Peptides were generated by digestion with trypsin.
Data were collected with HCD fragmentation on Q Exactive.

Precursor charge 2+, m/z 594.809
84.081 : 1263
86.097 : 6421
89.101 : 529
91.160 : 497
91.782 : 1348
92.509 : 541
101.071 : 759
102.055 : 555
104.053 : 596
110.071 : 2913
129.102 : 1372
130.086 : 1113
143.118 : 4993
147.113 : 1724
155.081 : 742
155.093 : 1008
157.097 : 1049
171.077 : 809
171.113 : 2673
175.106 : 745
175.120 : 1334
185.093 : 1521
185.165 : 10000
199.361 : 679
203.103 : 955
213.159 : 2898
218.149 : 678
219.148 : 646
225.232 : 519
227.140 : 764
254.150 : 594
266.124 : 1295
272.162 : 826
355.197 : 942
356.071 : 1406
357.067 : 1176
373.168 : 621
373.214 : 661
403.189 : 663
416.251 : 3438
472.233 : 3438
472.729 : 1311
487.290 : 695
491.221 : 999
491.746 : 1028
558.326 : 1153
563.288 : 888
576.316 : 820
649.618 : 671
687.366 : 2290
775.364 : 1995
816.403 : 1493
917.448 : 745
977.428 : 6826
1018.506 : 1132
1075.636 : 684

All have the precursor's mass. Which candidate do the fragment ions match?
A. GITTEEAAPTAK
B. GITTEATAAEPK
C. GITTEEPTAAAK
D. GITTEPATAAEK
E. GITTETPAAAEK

GITTEEAAPTAK, option A.

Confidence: 0.99
Explained peaks: 84.081 K-NH3 immonium | 86.097 L/I immonium | 102.055 E immonium | 129.102 y1-H2O | 130.086 y1-NH3 | 143.118 a2 | 147.113 y1 | 171.113 b2 | 218.149 y2 | 254.150 b3-H2O | 272.162 b3 | 355.197 b4-H2O | 373.214 b4 | 416.251 y4 | 487.290 y5 | 558.326 y6 | 687.366 y7 | 816.403 y8 | 917.448 y9 | 1018.506 y10